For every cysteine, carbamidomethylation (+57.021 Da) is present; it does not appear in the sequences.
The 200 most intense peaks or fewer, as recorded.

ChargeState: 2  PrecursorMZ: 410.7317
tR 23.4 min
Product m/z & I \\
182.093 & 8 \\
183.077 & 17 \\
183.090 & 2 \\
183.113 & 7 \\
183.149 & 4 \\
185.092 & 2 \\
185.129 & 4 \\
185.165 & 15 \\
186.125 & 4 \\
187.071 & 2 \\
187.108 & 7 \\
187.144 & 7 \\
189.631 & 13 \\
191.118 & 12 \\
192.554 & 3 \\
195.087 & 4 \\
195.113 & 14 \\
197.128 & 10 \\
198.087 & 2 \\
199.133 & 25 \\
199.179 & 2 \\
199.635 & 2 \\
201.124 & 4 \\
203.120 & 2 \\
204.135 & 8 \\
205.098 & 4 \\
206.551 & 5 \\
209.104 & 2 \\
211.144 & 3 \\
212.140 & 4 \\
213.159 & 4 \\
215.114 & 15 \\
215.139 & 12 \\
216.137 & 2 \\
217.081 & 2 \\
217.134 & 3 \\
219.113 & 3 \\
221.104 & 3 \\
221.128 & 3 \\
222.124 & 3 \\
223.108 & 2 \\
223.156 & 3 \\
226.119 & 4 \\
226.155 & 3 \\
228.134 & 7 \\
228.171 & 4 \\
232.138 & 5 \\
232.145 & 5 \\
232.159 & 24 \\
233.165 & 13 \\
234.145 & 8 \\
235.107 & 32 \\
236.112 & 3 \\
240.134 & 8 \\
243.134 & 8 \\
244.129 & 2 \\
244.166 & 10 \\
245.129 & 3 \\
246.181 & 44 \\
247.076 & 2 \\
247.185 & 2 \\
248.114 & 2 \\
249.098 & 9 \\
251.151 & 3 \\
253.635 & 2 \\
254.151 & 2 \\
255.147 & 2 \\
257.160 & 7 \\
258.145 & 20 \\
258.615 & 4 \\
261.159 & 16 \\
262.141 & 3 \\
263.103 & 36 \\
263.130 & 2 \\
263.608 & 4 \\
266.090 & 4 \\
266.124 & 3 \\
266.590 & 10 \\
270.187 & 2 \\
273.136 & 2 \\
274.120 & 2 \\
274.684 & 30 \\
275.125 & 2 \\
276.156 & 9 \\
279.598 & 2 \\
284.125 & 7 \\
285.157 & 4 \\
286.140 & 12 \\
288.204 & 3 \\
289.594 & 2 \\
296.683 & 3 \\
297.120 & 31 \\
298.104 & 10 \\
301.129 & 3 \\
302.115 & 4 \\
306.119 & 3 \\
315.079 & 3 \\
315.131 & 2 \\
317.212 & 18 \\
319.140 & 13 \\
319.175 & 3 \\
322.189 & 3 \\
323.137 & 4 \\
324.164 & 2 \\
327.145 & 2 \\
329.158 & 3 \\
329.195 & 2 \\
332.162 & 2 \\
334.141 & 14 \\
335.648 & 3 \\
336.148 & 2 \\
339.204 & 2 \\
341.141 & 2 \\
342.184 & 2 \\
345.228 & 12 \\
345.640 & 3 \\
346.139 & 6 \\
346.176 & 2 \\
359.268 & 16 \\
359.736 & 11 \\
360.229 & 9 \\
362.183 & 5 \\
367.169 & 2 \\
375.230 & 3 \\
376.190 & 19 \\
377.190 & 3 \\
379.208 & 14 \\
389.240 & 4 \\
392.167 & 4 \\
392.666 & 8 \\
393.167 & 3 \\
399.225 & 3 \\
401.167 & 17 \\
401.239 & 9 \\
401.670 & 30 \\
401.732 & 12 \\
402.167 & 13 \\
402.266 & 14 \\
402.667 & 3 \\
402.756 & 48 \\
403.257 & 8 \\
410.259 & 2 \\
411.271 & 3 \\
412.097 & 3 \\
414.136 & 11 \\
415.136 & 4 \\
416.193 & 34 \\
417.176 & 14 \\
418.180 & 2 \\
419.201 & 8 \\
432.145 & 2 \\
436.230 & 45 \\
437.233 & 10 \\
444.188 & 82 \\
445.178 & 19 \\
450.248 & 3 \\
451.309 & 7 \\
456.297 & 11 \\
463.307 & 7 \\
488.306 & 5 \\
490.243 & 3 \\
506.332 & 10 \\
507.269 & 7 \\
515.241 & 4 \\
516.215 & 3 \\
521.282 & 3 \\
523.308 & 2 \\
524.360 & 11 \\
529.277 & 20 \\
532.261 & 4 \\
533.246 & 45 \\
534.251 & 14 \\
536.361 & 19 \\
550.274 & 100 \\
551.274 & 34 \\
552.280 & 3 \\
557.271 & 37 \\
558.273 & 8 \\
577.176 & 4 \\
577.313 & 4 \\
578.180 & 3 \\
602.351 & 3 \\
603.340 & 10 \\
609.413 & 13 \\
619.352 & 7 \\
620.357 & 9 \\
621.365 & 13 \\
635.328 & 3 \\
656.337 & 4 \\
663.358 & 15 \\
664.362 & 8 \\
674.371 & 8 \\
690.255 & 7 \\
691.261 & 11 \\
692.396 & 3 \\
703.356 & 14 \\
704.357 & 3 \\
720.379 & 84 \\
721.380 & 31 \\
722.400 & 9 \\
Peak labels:
215.11  y2-NH3
232.14  y2
285.16  internal-GIN
319.14  internal-NGF
362.18  y3-NH3
379.21  y3
419.20  y4-NH3
436.23  y4
437.23  y4 isotope
533.25  y5-NH3
534.25  y5-NH3 isotope
550.27  y5
551.27  y5 isotope
552.28  y5 2nd isotope
663.36  y6
664.36  y6 isotope
703.36  y7-NH3
704.36  y7-NH3 isotope
720.38  y7
721.38  y7 isotope
Best match: VGINGFGR selected as M+1 (0.90)
PTMs: none; Chemical formula: C36H58N12O10; Calculated monoisotopic mass: 818.4399 Da; Bonds covered: 6 of 7; Order not fixed by the main ion series: G7-R8

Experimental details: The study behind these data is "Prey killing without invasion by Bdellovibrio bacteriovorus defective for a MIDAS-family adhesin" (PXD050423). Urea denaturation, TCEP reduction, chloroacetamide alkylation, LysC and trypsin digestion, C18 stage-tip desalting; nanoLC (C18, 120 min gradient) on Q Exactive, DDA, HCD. Recorded for this sample: organism: Escherichia coli prey with Bdellovibrio bacteriovorus predator; strain: B. bacteriovorus HD100 Δbd0875 on E. coli S17-1; material: empty bdelloplasts enriched by Percoll gradient; genotype: predator deletion of bd0875 (MIDAS adhesin). Enzyme: trypsin. Mass spectrometer: Q Exactive. Fragmentation method: HCD.